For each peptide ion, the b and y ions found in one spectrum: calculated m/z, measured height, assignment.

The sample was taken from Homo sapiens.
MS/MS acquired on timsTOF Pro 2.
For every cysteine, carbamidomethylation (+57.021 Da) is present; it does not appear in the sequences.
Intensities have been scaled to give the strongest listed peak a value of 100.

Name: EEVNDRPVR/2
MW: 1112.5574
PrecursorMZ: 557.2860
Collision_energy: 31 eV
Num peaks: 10
259.092 52 b2
358.161 33 b3
371.240 73 y3
527.341 100 y4
587.231 60 b5
642.368 53 y5
743.332 88 b6
756.411 49 y6
840.385 51 b7
939.453 28 b8

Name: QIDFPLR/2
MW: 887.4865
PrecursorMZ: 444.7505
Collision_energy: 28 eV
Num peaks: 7
288.203 6 y2
357.177 13 b3
385.256 100 y3
504.245 13 b4
532.324 85 y4
647.351 95 y5
760.435 11 y6

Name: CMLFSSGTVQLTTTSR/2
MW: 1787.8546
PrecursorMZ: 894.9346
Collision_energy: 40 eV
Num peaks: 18
292.078 88 b2
363.199 20 y3
405.162 97 b3
464.246 53 y4
552.231 100 b4
565.294 99 y5
639.263 32 b5
678.378 30 y6
726.295 21 b6
783.316 32 b7
806.437 47 y7
884.364 38 b8
905.505 40 y8
1006.553 21 y9
1063.574 44 y10
1150.606 9 y11
1237.638 21 y12
1384.707 9 y13

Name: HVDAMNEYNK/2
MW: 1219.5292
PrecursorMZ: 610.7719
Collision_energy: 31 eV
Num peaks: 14
237.135 84 b2
261.156 100 y2
352.162 84 b3
423.199 91 b4
424.219 77 y3
554.239 63 b5
667.305 86 y5
668.282 72 b6
797.325 49 b7
798.345 58 y6
869.382 26 y7
984.409 26 y8
1074.431 84 b9
1083.478 28 y9

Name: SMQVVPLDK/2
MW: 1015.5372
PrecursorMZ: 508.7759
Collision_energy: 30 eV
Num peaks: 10
219.080 6 b2
262.140 18 y2
347.138 23 b3
375.224 17 y3
446.207 7 b4
472.277 100 y4
545.275 1 b5
571.345 25 y5
670.413 33 y6
798.472 30 y7

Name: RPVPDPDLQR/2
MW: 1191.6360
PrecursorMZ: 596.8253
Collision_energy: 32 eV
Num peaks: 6
416.262 75 y3
565.309 100 b5
628.341 42 y5
777.389 36 b7
840.421 20 y7
890.473 75 b8